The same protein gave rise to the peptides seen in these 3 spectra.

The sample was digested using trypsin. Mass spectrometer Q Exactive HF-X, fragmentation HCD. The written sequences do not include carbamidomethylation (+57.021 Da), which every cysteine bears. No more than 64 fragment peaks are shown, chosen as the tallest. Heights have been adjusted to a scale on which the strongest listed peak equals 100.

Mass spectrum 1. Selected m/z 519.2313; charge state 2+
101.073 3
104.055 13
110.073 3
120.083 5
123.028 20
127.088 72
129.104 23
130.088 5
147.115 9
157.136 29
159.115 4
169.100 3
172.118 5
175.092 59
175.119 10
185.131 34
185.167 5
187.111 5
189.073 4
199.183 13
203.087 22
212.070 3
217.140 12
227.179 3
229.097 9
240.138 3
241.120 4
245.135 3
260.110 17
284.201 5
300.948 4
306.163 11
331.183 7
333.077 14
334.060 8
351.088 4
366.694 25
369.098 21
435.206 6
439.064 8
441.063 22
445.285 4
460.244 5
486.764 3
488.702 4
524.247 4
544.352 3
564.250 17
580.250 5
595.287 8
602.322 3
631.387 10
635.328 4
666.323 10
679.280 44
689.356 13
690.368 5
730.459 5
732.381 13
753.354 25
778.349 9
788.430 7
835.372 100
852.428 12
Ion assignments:
m/z 175.119: y1 +R
m/z 306.163: y2 +M
m/z 435.206: y3 +E
m/z 564.250: y4 +E
m/z 679.280: y5 +D
m/z 778.349: y6 +V
m/z 835.372: y7 +G
m/z 203.087: b2 +AM
m/z 260.110: b3 +G
m/z 175.092: a2
m/z 104.055: imm. M
Interpretation: AMGVDEEMR - 99%

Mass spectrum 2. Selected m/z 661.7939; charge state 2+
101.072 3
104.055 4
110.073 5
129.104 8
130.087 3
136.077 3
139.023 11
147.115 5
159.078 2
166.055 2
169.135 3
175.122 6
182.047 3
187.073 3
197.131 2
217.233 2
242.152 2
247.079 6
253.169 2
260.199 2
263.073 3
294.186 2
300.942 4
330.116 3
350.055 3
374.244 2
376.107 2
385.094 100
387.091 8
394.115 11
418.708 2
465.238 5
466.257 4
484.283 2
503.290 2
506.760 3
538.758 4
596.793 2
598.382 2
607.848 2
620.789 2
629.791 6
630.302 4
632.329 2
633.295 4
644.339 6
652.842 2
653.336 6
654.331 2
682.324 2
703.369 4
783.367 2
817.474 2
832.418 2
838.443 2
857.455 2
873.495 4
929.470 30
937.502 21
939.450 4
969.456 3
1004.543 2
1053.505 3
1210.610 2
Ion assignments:
m/z 147.115: y1 +K
m/z 260.199: y2 +L
m/z 374.244: y3 +N
m/z 503.290: y4 +E
m/z 632.329: y5 +E
m/z 703.369: y6 +A
m/z 832.418: y7 +E
m/z 929.470: y8 +P
m/z 465.238: y8^2
m/z 538.758: y9^2 +M[Oxidation]
m/z 247.079: b2 +MD
m/z 394.115: b3 +M[Oxidation]
m/z 129.104: y1-H2O
m/z 130.087: y1-NH3
m/z 506.760: y9-CH4SO^2
m/z 330.116: b3-CH4SO
m/z 376.107: b3-H2O
m/z 629.791: p-CH4SO^2
m/z 104.055: imm. M
Interpretation: MDM[Oxidation]PEAEENLK - 98%

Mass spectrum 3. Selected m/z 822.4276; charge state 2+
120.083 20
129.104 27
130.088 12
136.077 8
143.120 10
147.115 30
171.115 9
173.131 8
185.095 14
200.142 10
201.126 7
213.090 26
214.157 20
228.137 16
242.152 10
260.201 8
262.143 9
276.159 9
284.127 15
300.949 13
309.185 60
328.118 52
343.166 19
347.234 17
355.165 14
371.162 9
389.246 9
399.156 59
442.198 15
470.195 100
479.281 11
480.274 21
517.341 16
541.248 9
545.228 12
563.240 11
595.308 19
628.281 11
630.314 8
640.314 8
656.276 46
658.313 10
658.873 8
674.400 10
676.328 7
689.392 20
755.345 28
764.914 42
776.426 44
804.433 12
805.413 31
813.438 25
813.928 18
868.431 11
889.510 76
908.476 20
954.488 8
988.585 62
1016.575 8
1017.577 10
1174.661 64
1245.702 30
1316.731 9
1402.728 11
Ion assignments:
m/z 147.115: y1 +K
m/z 276.159: y2 +E
m/z 389.246: y3 +L
m/z 517.341: y4 +K
m/z 689.392: y6 +GD
m/z 776.426: y7 +S
m/z 889.510: y8 +L
m/z 988.585: y9 +V
m/z 1174.661: y10 +W
m/z 1245.702: y11 +A
m/z 1316.731: y12 +A
m/z 658.873: y12^2
m/z 764.914: y14^2 +PD
m/z 213.090: b2 +DP
m/z 328.118: b3 +D
m/z 399.156: b4 +A
m/z 470.195: b5 +A
m/z 656.276: b6 +W
m/z 755.345: b7 +V
m/z 868.431: b8 +L
m/z 129.104: y1-H2O
m/z 130.088: y1-NH3
m/z 185.095: a2
m/z 371.162: a4
m/z 442.198: a5
m/z 628.281: a6
m/z 173.131: internal-LS-CO
m/z 201.126: internal-LS
m/z 284.127: internal-PDA
m/z 355.165: internal-PDAA
m/z 541.248: internal-PDAAW
m/z 640.314: internal-PDAAWV
Interpretation: DPDAAWVLSGDKLEK - 99%

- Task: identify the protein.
  GTPase Obg (obgE, A0AAW9JWZ7, Carnobacterium maltaromaticum).

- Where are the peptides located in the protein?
  MDMPEAEENLK (284-294), DPDAAWVLSGDKLEK (370-384), AMGVDEEMR (406-414).

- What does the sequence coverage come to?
  Covered residues: 35/435 (8%).